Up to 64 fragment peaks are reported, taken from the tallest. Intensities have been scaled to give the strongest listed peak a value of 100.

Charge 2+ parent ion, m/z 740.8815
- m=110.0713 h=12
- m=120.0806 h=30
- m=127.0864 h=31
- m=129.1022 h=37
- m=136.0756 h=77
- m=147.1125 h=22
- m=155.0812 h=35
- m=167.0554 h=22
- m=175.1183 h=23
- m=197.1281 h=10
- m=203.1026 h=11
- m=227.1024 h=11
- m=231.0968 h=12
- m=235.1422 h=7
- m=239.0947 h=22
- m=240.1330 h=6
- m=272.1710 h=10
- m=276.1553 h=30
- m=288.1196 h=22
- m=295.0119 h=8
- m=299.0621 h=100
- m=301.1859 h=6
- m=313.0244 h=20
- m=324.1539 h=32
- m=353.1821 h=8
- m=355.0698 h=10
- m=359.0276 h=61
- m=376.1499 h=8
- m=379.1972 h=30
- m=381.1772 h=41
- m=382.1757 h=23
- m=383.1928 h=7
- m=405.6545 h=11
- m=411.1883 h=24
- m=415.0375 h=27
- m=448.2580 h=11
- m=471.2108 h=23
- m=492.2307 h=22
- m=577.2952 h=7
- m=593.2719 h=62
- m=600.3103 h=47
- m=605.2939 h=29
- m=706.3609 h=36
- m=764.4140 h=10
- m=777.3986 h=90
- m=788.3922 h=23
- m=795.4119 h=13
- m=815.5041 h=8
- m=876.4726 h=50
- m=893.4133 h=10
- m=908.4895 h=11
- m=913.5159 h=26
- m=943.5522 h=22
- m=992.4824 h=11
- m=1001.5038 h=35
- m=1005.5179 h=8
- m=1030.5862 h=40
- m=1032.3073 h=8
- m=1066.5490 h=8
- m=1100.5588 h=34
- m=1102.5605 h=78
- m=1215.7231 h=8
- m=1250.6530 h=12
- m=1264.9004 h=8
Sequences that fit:
  (-17.03)-QIGPPEVALTTDEK, probability 0.99
Modifications: cyclisation to pyroglutamate on the N-terminus; Share of listed intensity explained: 40%; Taxon: Homo sapiens; Observed mass: 1479.748 Da; Residues whose order the peaks leave open: Q1-G3, T11-D12
Explained peaks:
* 129.1022 = y1-H2O
* 147.1125 = y1
* 197.1281 = a2
* 276.1553 = y2
* 324.1539 = int PPE
* 379.1972 = b4
* 381.1772 = int GPPE
* 492.2307 = y4
* 577.2952 = a6
* 593.2719 = y5
* 600.3103 = y11²⁺
* 605.2939 = b6
* 706.3609 = y6
* 777.3986 = y7
* 876.4726 = y8
* 1005.5179 = y9
* 1102.5605 = y10

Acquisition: Taxonomy: Homo sapiens. Fragmentation type: HCD.